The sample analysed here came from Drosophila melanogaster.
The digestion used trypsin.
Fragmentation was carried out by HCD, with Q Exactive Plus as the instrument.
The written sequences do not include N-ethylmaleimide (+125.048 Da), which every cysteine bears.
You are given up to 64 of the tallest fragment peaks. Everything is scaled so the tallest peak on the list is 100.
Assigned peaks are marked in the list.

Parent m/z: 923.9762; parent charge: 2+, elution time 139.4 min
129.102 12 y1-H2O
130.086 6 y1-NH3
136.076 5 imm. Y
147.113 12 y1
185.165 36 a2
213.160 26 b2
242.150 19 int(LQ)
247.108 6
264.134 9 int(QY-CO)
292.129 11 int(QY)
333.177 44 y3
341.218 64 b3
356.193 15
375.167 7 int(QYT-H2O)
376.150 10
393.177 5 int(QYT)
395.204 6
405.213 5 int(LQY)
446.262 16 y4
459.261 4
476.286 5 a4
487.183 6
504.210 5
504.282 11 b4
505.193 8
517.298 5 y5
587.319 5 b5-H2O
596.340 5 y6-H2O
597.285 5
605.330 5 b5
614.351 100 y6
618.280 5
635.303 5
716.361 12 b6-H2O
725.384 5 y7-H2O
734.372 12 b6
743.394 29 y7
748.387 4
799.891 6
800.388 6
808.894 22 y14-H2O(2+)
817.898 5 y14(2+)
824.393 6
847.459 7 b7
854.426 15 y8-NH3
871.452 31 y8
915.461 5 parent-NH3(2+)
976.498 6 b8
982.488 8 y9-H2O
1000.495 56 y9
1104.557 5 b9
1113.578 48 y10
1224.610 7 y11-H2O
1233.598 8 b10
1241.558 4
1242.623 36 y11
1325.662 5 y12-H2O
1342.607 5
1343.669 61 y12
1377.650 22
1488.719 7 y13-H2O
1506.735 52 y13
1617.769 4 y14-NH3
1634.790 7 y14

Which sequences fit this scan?
#1 VLQYTELEQEPALGEK 0.99

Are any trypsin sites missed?
There are none.